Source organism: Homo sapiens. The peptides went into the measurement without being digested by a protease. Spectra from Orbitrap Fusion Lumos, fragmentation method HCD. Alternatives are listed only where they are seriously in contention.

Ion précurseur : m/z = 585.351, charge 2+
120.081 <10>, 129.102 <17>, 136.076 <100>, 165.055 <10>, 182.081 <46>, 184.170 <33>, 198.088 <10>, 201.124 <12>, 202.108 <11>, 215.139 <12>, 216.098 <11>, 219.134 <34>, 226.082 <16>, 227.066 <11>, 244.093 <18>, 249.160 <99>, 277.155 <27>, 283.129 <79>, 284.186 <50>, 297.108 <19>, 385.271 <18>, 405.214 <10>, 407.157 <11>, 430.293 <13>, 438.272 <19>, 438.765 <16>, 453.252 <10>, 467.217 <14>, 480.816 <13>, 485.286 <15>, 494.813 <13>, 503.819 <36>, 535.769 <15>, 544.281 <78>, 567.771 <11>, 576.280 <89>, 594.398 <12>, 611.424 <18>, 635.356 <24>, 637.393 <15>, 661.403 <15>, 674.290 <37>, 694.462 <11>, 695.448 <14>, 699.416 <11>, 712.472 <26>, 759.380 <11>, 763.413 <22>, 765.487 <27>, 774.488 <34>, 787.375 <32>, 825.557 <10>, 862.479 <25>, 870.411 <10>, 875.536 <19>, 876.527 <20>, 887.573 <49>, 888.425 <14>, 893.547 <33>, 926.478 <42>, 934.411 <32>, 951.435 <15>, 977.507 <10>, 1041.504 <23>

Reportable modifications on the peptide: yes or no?
Modifications to report: none.

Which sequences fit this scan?
YLQKKIITY, probability 99%

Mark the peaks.
182.081 is y_1, 283.129 is y_2, 637.393 is y_5, 765.487 is y_6, 893.547 is y_7, 503.819 is y_8^2, 277.155 is b_2, 405.214 is b_3, 661.403 is b_5, 774.488 is b_6, 887.573 is b_7, 494.813 is b_8^2, 875.536 is y_7-H2O, 876.527 is y_7-NH3, 438.272 is y_7-H2O^2, 438.765 is y_7-NH3^2, 249.160 is a_2, 215.139 is internal-IT, 136.076 is imm Y
Probable co-eluting peptide: QDYQRLM(+15.99)TV, charge 2, m/z 585.29; its peaks: 219.134 is y_2, 244.093 is b_2, 407.157 is b_3, 635.356 is y_5, 763.413 is y_6, 926.478 is y_7, 951.435 is b_7, 1041.504 is y_8